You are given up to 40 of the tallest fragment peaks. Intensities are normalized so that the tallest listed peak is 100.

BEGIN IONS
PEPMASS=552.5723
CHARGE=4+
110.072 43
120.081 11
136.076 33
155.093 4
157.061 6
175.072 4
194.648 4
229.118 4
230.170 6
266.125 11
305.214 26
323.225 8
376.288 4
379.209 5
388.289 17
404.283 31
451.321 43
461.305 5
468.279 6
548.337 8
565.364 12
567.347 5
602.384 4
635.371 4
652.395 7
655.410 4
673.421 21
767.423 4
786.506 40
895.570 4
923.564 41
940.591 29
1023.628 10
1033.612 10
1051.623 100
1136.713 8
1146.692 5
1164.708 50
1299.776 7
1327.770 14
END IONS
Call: [TMTpro]-VPTAIHQLYLDSNK[TMTpro], probability 0.99
Formula: C88[13C]14H165N21[15N]4O28; Monoisotopic mass: 2206.2607 Da; Error: -0.3 ppm; Matched intensity: 84%; Backbone bonds with an ion: 12 of 13; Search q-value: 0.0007; Source protein: Prolargin (PRELP, P51888); Protein's organism: Homo sapiens
Annotated peaks: y1 at 451.321 | y2 at 565.364 | y3 at 652.395 | y4 at 767.423 | b1 at 404.283 | b3 at 602.384 | b4 at 673.421 | b5 at 786.506 | b6 at 923.564 | b7 at 1051.623 | b8 at 1164.708 | b9 at 1327.770 | y2-17 at 548.337 | y3-17 at 635.371 | b4-18 at 655.410 | b7-18 at 1033.612 | b8-18 at 1146.692 | a1 at 376.288 | a6 at 895.570 | a7 at 1023.628 | a8 at 1136.713 | a9 at 1299.776 | int(LD) at 229.118 | int(HQ) at 266.125 | int(IHQ) at 379.209 | H immonium at 110.072 | Y immonium at 136.076 | intact tag at 305.214

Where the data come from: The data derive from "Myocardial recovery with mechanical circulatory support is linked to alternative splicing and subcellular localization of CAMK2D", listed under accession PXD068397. Taxon: Homo sapiens. Protease used: trypsin. Mass spectrometer: Q Exactive HF-X. Where isotope peaks gave a fragment's charge, it was converted to its singly charged m/z.